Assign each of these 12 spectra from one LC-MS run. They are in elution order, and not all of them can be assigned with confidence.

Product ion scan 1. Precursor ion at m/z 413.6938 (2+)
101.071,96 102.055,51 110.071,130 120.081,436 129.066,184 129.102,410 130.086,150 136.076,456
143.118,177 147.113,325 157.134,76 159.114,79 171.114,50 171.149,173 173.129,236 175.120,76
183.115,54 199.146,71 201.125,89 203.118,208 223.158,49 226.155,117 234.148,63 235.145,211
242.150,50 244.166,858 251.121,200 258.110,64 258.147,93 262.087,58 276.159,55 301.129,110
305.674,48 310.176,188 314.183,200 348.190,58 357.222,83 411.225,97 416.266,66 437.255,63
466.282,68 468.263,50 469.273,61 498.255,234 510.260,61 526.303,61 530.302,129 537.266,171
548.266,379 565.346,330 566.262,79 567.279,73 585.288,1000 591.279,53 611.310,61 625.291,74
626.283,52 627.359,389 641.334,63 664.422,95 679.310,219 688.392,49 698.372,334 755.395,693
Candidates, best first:
* FMAENSK, good
Matched peaks: imm. E = 102.055; imm. F = 120.081; y1-H2O = 129.102; y1-NH3 = 130.086; y1 = 147.113; y2 = 234.148; a2 = 251.121; y3 = 348.190; y5 = 548.266; y6 = 679.310
Likely co-fragmented peptide: AGLSSTYK, charge 2, m/z 413.72; its peaks: b2 = 129.066; b3 = 242.150; y2 = 310.176; y3 = 411.225; y4 = 498.255; y5 = 585.288; y6 = 698.372; y7 = 755.395

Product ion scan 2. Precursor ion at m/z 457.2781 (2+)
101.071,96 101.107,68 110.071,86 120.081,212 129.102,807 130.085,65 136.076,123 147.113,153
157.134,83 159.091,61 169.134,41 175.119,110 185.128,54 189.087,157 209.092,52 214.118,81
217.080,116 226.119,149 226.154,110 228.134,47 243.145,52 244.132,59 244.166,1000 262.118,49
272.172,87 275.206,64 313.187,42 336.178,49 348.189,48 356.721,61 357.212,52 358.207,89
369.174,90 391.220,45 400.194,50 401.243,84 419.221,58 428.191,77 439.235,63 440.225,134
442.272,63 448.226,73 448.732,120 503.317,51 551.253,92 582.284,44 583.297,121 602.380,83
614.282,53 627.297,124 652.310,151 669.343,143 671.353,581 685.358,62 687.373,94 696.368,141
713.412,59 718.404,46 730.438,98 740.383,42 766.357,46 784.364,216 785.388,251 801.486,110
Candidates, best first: no confident match

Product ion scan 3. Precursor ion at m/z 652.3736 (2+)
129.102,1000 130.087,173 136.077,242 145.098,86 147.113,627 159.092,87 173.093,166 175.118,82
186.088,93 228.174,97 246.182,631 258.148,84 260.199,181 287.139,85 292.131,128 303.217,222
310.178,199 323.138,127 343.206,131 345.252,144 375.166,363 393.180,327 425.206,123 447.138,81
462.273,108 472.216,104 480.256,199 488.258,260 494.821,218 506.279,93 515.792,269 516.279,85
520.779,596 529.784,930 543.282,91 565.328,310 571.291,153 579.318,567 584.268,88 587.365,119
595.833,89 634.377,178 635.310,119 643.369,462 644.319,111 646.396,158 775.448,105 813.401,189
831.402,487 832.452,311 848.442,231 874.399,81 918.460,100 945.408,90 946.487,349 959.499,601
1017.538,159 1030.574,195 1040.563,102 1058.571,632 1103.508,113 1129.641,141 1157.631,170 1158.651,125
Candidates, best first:
* EADRVPYKVVK, good
Matched peaks: y1-H2O = 129.102; y1-NH3 = 130.087; imm. Y = 136.077; y1 = 147.113; a2 = 173.093; y2 = 246.182; y3 = 345.252; b4 = 472.216; b8^2 = 480.256; y8^2 = 494.821; b9-H2O^2 = 520.779; b9^2 = 529.784; b5 = 571.291; b10^2 = 579.318; parent-H2O^2 = 643.369; b7-H2O = 813.401; b7 = 831.402; b8 = 959.499; a9 = 1030.574; b9-H2O = 1040.563; b9 = 1058.571; a10 = 1129.641; b10 = 1157.631

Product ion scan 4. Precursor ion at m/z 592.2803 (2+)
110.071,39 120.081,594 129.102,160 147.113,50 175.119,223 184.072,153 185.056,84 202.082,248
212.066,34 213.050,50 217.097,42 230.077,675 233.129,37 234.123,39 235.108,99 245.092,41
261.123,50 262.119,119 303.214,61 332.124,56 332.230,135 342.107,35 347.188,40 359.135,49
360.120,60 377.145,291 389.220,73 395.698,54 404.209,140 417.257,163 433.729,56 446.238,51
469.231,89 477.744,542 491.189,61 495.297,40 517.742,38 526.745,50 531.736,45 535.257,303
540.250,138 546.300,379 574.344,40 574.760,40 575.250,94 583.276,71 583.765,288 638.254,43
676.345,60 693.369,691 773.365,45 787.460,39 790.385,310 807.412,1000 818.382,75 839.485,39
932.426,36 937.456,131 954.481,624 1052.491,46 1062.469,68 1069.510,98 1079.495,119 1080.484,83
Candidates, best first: not identified

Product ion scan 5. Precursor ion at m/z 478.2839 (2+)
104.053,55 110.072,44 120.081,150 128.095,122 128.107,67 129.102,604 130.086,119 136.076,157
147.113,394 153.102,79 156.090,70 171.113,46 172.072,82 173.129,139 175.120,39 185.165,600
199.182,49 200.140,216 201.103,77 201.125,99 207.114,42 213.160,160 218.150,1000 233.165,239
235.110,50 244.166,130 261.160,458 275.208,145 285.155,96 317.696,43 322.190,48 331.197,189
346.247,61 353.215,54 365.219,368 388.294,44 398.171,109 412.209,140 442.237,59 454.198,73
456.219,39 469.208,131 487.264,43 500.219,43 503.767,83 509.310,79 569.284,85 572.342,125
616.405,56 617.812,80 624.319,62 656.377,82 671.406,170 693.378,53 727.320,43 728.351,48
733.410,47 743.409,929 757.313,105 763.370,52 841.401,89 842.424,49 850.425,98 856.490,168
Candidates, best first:
* VISFYAKK, firm
Matched peaks: imm. F = 120.081; y1-H2O = 129.102; y1-NH3 = 130.086; imm. Y = 136.076; y1 = 147.113; a2 = 185.165; b2 = 213.160; y2 = 275.208; y3 = 346.247; int SFY = 398.171; int SFYA = 469.208; y4 = 509.310; y5 = 656.377; y6 = 743.409; y7 = 856.490

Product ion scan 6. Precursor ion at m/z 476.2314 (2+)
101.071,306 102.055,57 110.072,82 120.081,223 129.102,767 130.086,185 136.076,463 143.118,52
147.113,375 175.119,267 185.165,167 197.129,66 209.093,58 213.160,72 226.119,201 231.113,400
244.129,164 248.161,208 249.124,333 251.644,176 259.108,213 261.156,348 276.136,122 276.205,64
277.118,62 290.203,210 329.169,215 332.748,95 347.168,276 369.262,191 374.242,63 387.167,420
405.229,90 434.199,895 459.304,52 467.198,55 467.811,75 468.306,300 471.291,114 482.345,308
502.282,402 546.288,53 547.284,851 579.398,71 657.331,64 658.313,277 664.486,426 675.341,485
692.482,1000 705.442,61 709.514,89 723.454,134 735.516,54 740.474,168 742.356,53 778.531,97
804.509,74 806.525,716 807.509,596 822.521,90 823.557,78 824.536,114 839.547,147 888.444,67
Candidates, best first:
* EFQLSGDR, good
Matched peaks: imm. Q = 101.071; a1 = 102.055; imm. F = 120.081; y1 = 175.119; y4-NH3^2 = 209.093; a2 = 249.124; b2-H2O = 259.108; b2 = 277.118; y6-H2O^2 = 329.169; y3 = 347.168; b3-H2O = 387.167; y4 = 434.199; y5 = 547.284; y6-H2O = 657.331; y6-NH3 = 658.313; y6 = 675.341

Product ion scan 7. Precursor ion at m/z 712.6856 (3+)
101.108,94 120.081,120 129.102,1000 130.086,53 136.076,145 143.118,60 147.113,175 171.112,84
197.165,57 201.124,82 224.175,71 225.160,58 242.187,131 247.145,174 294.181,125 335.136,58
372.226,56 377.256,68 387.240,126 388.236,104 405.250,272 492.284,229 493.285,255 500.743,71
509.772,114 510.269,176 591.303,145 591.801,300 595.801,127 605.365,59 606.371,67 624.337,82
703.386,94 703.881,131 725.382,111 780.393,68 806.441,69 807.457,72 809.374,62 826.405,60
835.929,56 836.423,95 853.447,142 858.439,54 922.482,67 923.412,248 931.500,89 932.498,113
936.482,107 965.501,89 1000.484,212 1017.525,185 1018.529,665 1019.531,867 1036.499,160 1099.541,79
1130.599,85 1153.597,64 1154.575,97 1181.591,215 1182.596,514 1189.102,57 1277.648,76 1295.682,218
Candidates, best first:
* ATTKEDYNIVM[Oxidation]QTATSAFK isolated at M+1, good
Matched peaks: imm. K = 101.108; imm. F = 120.081; y1-H2O = 129.102; y1-NH3 = 130.086; imm. Y = 136.076; y1 = 147.113; y2 = 294.181; y9^2 = 500.743; y6 = 624.337; y7 = 725.382; b7 = 809.374; y8-NH3 = 836.423; y8 = 853.447; b8 = 923.412; y9-CH4SO = 936.482; y9 = 1000.484; b9 = 1036.499; y10 = 1099.541
Likely co-fragmented peptide: KLYPDAELPTFK, charge 2, m/z 711.39; its peaks: b2 = 242.187; b3 = 405.250; y4 = 492.284; y5 = 605.365; y9 = 1017.525

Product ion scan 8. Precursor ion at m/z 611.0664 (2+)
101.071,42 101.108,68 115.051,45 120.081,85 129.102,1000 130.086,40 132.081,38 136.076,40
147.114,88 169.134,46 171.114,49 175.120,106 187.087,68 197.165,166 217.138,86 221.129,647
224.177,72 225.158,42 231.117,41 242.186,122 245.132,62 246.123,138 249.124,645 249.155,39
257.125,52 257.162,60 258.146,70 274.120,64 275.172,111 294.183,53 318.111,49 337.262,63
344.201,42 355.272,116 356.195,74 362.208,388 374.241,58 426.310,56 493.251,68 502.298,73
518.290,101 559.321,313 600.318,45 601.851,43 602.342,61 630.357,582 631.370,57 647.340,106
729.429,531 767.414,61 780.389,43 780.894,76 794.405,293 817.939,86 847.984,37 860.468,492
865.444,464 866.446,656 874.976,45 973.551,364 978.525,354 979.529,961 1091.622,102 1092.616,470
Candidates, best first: not identified
A peptide near this m/z would explain some peaks: TFLMVAGGAVQK, charge 2, m/z 611.34; its peaks: y1 = 147.114; b2 = 249.124; y2 = 275.172; b3 = 362.208; y3 = 374.241; b4 = 493.251; y5 = 502.298; y6 = 559.321; y7 = 630.357; y8 = 729.429; y9 = 860.468; y10 = 973.551

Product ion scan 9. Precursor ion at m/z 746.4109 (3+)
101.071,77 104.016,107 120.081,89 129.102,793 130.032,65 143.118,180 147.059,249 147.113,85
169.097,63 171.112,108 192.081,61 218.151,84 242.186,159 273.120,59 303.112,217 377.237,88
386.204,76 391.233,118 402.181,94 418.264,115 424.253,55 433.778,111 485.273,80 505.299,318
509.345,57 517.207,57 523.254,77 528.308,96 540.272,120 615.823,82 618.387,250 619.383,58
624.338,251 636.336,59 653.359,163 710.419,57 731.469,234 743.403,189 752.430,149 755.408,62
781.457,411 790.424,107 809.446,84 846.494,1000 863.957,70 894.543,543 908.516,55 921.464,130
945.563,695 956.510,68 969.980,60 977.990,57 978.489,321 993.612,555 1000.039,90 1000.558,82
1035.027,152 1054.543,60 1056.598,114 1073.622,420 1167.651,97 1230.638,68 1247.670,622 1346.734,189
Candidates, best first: no peptide assigned

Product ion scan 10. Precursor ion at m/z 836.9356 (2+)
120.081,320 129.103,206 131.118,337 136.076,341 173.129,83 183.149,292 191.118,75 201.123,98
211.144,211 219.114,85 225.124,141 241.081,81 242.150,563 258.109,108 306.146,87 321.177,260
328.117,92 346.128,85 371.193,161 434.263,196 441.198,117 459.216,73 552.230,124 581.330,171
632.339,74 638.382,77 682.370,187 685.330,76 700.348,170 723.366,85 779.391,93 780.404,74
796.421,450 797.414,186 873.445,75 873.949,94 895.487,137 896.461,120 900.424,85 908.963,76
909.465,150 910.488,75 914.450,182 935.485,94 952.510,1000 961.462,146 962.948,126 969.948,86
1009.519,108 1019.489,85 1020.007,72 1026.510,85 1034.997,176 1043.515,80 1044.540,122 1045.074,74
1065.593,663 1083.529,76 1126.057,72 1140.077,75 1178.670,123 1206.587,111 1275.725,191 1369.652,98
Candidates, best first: unknown
A peptide near this m/z would explain some peaks: IQEESLYYETLKHTGEFPIIGVNTFLSSK, charge 4, m/z 836.69; its peaks: b2 = 242.150; y3 = 321.177; b3 = 371.193; y4 = 434.263; y5 = 581.330; b6 = 700.348; y7 = 796.421; y8 = 895.487; y9 = 952.510; y10 = 1065.593; y11 = 1178.670; y12 = 1275.725; b11 = 1369.652

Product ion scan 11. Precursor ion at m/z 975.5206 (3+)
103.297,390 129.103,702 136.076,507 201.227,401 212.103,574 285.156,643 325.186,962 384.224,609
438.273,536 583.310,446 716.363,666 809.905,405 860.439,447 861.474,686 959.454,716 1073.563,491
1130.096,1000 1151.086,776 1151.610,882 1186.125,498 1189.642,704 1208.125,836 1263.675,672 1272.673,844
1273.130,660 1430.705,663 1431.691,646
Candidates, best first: unassigned

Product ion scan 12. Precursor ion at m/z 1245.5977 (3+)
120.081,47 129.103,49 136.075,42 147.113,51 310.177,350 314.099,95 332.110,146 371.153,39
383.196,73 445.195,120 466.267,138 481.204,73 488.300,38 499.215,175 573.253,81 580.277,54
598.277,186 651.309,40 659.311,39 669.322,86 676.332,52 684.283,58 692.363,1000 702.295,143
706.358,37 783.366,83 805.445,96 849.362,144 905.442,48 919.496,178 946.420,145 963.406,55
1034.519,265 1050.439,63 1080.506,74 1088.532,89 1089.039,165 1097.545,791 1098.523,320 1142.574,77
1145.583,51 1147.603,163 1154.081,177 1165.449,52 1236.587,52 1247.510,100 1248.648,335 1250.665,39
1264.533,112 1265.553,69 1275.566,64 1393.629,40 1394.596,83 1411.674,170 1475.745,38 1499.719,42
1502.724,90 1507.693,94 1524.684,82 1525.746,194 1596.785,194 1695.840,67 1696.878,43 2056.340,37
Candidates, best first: unassigned

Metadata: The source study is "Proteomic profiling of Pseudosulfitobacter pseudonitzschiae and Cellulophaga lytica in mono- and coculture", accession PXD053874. Organisms in this study: Cellulophaga lytica and Pseudosulfitobacter pseudonitzschiae. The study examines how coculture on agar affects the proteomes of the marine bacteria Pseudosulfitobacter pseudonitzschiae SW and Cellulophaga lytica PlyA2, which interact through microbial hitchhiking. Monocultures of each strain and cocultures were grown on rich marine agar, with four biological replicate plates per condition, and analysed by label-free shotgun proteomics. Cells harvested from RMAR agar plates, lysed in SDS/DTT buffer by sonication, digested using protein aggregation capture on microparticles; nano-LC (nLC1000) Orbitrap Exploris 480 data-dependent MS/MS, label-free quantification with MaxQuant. The sample: material: cells from agar colonies; medium: RMAR agar (1.2% agar). Digestion of the proteins employed trypsin. Measured on Orbitrap Exploris 480 (HCD).